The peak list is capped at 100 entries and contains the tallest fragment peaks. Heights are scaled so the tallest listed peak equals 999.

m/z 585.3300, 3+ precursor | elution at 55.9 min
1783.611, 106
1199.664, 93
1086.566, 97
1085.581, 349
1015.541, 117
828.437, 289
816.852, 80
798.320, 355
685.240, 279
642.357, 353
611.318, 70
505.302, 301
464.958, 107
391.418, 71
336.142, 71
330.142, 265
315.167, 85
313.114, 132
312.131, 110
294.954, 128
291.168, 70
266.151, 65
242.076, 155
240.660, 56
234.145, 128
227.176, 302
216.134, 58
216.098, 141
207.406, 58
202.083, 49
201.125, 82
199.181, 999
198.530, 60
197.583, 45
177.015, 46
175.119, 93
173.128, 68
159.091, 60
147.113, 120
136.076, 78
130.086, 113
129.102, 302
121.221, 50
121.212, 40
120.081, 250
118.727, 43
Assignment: LLNSQIASVWHGTLSK
Chance of being right: 90%
Elemental formula: C79H128N22O23
Calculated mass: 1752.9523 Da
Mass error: +9.1 ppm
Precursor neutral mass: 1752.968 Da
Residues the ladder does not order: N3-I6, A7-V9, G12-L14
What each peak is:
y1-H2O	129.102
y1-NH3	130.086
y1	147.113
imm(W)	159.091
LS-CO internal	173.128
a2	199.181
LS internal	201.125
NS internal	202.083
SQ internal	216.098
y2-H2O	216.134
b2	227.176
y2	234.145
NSQ-H2O internal	312.131
LNS internal	315.167
NSQ internal	330.142
y5	505.302
y6	642.357
y7	828.437
y10	1085.581

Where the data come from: Organism: Homo sapiens. Fragmentation mode: HCD.